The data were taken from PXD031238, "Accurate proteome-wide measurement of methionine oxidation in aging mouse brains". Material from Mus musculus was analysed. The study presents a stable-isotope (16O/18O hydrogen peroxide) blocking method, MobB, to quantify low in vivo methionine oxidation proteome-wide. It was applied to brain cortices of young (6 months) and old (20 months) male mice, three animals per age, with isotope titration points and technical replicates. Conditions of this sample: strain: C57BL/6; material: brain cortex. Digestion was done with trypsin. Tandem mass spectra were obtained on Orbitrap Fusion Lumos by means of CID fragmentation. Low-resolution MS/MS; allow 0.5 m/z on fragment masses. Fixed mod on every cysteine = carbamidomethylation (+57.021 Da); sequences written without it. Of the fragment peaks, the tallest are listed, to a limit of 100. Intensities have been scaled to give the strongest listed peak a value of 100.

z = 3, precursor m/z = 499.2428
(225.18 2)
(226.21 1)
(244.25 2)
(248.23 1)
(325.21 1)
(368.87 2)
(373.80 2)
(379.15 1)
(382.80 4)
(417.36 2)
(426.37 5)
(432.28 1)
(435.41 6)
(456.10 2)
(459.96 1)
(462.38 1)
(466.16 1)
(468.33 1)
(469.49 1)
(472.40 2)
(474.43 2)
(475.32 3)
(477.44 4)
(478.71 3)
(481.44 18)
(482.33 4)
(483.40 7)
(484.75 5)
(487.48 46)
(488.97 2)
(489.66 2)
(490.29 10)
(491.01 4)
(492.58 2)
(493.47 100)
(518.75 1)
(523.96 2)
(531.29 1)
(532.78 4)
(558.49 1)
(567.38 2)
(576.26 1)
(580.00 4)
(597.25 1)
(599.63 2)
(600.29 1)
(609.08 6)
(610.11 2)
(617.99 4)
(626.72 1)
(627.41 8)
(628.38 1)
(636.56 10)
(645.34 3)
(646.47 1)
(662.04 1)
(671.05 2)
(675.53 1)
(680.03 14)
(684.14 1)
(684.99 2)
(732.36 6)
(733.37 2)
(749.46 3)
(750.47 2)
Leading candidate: HSISSDHSNVSTPK (almost certain)
Modifications: none | Formula: C61H98N20O24 | Explained intensity: 48% | Bonds covered: 9 of 13 | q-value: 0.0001 | Taxon: Mus musculus
Fragment assignments: {"244.25": "y2 +PK", "645.34": "y6", "732.36": "y7 +S", "435.41": "y8(2+) +H", "580.00": "y11(2+) +SSD", "636.56": "y12(2+) +I", "680.03": "y13(2+) +S", "225.18": "b2 +HS", "382.80": "b7(2+)", "483.40": "b9(2+) +SN", "532.78": "b10(2+) +V", "493.47": "p-H2O(3+)", "646.47": "y6+i", "733.37": "y7+i"}